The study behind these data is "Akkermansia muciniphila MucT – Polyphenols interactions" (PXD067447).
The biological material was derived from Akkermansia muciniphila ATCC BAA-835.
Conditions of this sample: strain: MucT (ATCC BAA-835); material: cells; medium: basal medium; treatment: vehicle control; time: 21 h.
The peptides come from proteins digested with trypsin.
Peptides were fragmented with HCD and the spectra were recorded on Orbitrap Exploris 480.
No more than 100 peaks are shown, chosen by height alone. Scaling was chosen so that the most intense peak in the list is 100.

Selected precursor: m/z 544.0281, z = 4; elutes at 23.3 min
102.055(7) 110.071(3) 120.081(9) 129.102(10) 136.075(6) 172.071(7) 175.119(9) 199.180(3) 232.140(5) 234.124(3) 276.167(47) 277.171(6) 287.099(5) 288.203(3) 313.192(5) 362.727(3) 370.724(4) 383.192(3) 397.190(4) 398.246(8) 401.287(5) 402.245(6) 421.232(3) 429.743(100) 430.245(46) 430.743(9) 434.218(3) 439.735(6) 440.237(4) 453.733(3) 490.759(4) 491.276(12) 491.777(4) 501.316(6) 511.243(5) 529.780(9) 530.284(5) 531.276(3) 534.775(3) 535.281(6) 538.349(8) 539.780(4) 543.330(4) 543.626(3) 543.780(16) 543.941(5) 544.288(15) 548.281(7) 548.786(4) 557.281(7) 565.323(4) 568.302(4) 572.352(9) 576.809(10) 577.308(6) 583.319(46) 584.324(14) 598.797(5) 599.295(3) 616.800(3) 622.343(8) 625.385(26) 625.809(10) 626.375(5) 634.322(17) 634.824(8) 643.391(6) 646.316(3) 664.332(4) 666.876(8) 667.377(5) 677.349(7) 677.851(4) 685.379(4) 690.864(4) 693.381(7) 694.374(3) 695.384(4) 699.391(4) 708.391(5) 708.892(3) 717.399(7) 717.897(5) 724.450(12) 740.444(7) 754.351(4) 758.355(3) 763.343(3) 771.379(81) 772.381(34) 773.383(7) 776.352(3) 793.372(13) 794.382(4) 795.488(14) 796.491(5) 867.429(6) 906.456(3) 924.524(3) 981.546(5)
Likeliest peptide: KKYDEELDGNGEAVSHLLR
How sure: 99%
Lower-ranked matches: none
Modified residues: none
Error: +1.0 ppm
Intensity explained: 28%
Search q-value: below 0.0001
Protein's organism: Akkermansia muciniphila
Measured neutral mass: 2172.083 Da
Ion assignments:
y(1): 175.119
y(2): 288.203
y(3): 401.287
y(4): 538.349
y(5): 625.385
y(5)^2+: 313.192
y(6): 724.450
y(6)^2+: 362.727
y(7): 795.488
y(7)^2+: 398.246
y(8): 924.524
y(9): 981.546
y(9)^2+: 491.276
y(11)^2+: 576.809
y(12)^2+: 634.322
y(13)^2+: 690.864
b(2)^2+: 129.102
b(4): 535.281
b(5): 664.332
b(6): 793.372
b(6)^2+: 397.190
b(7): 906.456
b(7)^2+: 453.733
b(8)^2+: 511.243
y(11)-17^2+: 568.302
y(12)-17^2+: 625.809
b(3)-18: 402.245
b(5)-18: 646.316
b(6)-17: 776.352
int(DGN): 287.099
imm. E: 102.055
imm. H: 110.071
imm. Y: 136.075
y(9)^2+ 13C: 491.777
y(11)^2+ 13C: 577.308
y(12)^2+ 13C: 634.824
y(7) 13C: 796.491